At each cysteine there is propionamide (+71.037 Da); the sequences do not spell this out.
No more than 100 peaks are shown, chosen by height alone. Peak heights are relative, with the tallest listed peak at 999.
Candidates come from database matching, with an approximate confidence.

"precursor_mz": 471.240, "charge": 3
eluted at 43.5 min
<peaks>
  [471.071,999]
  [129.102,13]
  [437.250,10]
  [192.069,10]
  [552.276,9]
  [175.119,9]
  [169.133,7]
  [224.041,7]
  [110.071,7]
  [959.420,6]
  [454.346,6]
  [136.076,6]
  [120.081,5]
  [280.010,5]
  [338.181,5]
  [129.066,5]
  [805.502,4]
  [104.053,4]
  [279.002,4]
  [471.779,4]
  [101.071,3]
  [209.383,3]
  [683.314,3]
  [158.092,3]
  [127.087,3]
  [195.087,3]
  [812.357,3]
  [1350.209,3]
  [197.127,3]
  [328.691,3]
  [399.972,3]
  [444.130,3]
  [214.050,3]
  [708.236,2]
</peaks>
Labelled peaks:
- y1 +R, 175.119
- y2 +Y, 338.181
- y3 +V, 437.250
- y4 +D, 552.276
- y5 +M, 683.314
- y6 +E, 812.357
- y7 +F, 959.420
- b2 +AG, 129.066
- y1-NH3, 158.092
- a2, 101.071
- internal PV-CO, 169.133
- internal PV, 197.127
- M immonium, 104.053
- F immonium, 120.081
- Y immonium, 136.076
Best match: AGPVKFEMDVYR, high
Chemical formula: C64H98N16O18S
Calculated mass: 1410.6966 Da
Explained intensity: 7%
Bonds covered: 8 of 11
Protein match: FAT atypical cadherin 1 (Fat1, A0A1L1SQU7)
Organism: Mus musculus
Measured neutral mass: 1410.698 Da
Order not shown by the fragments: A1-G2, P3-K5

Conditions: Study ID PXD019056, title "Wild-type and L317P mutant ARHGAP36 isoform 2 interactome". This sample is of Mus musculus origin. NIH-3T3 cells expressing LAP-tagged ARHGAP36 (24 h post-transduction) lysed; anti-GFP capture, PreScission elution, S-protein agarose purification; on-bead DTT/acrylamide reduction-alkylation and Trypsin/LysC digestion; nanoLC-MS/MS (Q Exactive HF-X or Orbitrap Fusion), Byonic search, spectral counting. Peptides were generated by digestion with trypsin.